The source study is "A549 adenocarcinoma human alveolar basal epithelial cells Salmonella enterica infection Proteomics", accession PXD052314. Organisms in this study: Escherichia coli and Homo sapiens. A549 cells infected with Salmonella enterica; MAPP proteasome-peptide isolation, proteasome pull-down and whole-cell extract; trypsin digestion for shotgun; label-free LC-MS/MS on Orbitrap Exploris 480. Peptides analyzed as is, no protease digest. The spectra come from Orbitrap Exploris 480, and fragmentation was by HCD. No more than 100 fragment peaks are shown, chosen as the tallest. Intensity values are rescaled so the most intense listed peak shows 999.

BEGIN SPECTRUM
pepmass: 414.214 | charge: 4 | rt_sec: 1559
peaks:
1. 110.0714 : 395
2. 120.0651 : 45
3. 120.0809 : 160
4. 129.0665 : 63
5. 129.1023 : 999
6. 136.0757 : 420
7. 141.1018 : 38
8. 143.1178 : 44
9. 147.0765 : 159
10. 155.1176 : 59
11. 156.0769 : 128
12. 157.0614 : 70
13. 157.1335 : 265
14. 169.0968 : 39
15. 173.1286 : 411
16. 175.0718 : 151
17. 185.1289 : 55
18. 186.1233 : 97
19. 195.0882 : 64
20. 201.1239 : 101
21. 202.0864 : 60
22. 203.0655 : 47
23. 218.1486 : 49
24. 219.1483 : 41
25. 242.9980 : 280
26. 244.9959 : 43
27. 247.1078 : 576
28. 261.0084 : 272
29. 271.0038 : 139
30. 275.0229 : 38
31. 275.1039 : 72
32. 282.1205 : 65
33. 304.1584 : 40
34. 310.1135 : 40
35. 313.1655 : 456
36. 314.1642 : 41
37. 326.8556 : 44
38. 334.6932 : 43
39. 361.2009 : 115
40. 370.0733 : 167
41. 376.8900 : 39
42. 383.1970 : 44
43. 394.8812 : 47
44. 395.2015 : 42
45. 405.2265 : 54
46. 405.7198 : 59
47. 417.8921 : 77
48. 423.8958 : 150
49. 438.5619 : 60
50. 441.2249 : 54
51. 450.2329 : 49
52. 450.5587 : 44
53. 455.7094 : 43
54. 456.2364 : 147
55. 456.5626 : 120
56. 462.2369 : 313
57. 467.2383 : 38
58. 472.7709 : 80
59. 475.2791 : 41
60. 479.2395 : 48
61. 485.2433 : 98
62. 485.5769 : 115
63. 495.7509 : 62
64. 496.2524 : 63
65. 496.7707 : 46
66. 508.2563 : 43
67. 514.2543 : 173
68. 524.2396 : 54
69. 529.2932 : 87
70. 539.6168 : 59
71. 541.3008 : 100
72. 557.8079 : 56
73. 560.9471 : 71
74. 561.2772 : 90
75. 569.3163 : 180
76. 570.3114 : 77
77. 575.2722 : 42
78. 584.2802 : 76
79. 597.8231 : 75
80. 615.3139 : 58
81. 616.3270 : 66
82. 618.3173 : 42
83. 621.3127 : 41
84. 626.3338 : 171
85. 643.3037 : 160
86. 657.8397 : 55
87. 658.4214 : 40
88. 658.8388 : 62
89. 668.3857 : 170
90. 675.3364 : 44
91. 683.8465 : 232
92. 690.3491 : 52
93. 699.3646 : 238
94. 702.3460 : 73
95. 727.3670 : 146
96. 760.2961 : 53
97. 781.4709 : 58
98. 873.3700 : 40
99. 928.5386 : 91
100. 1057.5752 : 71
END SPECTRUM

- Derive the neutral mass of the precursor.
  1652.827 Da, obtained as 4 × (m/z − 1.00728).

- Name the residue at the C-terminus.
  H = histidine.

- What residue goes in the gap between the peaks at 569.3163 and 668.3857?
  The peaks are 99.0694 apart, matching valine (V) with residue mass 99.0684.

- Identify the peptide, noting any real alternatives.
  ISSDGHEFIVKREH (99%)

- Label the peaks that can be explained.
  {"a2": 173.1286, "imm H": 110.0714, "y11 2+": 683.8465, "y4": 569.3163, "y13 3+": 514.2543, "y10 2+": 626.3338, "y5": 668.3857, "imm F": 120.0809, "y11 3+": 456.2364, "y12 2+": 727.3670, "y1": 156.0769, "y12 3+ iso1": 485.5769, "b2": 201.1239, "y12 3+": 485.2433, "y7": 928.5386, "y8 2+": 529.2932, "y10 3+": 417.8921, "y9 2+": 597.8231, "y8": 1057.5752, "y6": 781.4709, "y3": 441.2249, "y11-NH3 2+": 675.3364, "y5 2+": 334.6932, "int DGH": 310.1135, "b8": 873.3700}